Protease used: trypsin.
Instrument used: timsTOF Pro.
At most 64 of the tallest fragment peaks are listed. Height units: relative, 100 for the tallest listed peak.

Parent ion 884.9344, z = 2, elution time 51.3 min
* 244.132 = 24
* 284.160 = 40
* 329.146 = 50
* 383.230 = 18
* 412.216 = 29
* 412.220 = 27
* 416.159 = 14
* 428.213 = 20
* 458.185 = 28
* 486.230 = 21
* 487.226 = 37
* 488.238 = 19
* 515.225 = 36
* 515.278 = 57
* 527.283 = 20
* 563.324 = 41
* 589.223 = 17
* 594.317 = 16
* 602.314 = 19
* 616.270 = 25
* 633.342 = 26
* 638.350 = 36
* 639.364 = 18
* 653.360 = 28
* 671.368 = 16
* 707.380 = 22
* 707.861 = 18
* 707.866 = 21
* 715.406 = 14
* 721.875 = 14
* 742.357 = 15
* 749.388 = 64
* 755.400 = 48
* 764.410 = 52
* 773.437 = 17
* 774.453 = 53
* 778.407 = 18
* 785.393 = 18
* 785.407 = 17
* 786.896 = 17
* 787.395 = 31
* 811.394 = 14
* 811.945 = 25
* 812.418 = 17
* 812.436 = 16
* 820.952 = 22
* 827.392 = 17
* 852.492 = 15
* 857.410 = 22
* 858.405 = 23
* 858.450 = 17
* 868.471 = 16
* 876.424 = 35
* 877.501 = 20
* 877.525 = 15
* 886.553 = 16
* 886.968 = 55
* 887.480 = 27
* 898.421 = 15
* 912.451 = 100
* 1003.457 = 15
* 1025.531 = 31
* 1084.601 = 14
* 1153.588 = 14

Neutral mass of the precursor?
With 1.00728 as the proton mass, (m/z − 1.00728) × 2 = 1767.854 Da.

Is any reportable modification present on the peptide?
No, nothing to report.

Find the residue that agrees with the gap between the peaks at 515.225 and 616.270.
The step is 101.045; threonine (T) has residue mass 101.048 and matches it.

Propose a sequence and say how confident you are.
VNDWTQLYGEALTMK [0.99]

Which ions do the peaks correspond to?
{"y8": 912.451, "y7": 749.388, "b3": 329.146, "y5": 563.324, "b4": 515.225, "precursor-NH3++": 876.424, "y9": 1025.531, "b5": 616.270, "b7": 857.410, "b8-NH3": 1003.457, "y10": 1153.588, "internal NDW": 416.159}

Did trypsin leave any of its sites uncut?
None present.